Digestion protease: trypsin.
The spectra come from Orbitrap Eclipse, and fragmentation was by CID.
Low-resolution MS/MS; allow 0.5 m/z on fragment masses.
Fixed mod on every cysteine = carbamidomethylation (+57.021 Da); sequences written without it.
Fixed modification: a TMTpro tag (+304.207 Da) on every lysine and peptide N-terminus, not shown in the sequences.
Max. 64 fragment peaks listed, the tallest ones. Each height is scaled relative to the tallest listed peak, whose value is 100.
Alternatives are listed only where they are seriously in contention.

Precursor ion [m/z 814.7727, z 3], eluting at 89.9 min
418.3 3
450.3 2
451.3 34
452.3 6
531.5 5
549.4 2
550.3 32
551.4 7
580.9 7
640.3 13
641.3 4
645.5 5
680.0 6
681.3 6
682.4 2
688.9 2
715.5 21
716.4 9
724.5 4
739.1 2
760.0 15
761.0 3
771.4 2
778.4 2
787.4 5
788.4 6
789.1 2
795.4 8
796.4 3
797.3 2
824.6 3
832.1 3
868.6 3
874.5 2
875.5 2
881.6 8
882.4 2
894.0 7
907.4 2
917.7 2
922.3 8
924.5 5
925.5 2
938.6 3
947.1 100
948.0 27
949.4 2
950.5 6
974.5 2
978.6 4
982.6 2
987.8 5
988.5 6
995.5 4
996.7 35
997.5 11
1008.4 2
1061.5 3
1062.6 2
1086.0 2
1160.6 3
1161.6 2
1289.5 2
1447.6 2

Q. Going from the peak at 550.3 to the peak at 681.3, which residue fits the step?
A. The spacing comes out at 131.0. That corresponds to methionine (M), residue mass 131.0.

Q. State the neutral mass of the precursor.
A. 2441.296 Da, from (m/z − 1.00728) × 3.

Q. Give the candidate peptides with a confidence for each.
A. MGFPPNIVESAAENMVK
Estimated confidence: secure, 99%

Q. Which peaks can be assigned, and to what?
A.
451.3: y1
452.3: y1 13C
550.3: y2
551.4: y2 13C
580.9: b8^2
640.3: b3
641.3: b3 13C
645.5: b9^2
681.3: y3
688.9: b10^2
715.5: b11-18^2
724.5: b11^2
760.0: b12^2
795.4: y4
796.4: y4 13C
881.6: b14^2
924.5: y5
925.5: y5 13C
947.1: b15^2
995.5: y6
996.7: b16^2
1061.5: b7
1062.6: b7 13C
1160.6: b8
1161.6: b8 13C
1289.5: b9